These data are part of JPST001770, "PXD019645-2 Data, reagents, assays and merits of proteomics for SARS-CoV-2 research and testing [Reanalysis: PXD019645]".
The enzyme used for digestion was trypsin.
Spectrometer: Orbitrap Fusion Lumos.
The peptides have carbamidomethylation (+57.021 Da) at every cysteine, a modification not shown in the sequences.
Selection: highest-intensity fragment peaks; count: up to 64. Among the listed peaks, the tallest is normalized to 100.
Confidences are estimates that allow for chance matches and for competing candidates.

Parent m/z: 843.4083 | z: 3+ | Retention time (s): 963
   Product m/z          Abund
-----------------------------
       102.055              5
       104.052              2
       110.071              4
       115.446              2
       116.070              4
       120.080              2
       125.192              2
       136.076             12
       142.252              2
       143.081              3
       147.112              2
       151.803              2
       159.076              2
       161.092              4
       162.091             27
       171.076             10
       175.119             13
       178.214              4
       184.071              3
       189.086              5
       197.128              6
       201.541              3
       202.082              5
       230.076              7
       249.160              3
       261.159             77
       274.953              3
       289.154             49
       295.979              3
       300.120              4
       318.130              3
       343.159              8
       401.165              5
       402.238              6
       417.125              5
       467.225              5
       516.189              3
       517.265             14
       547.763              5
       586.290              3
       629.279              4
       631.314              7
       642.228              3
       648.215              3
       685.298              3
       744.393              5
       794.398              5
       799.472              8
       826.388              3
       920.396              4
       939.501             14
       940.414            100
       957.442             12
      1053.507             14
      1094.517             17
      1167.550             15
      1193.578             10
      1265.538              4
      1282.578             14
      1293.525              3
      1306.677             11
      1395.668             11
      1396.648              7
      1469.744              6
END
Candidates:
* STEIDDGEVLYLVHYYGWNVR (probable)
Calculated mass: 2527.2020 Da
Error: +0.4 ppm
Matched intensity: 39%
Backbone bonds with an ion: 9 of 20
Neutral mass: 2527.203 Da
Residues whose order the peaks leave open: S1-T2, I4-L10, Y16-V20
Fragment matches: y1 175.119, y6 794.398, y7 957.442, y8 1094.517, y8(2+) 547.763, y9 1193.578, y10 1306.677, y11 1469.744, b2 189.086, b3 318.130, y7-17 940.414, b2-18 171.076, b3-18 300.120, a2 161.092, int. IDDG 401.165, int. DDGE 417.125, E immonium 102.055, H immonium 110.071, Y immonium 136.076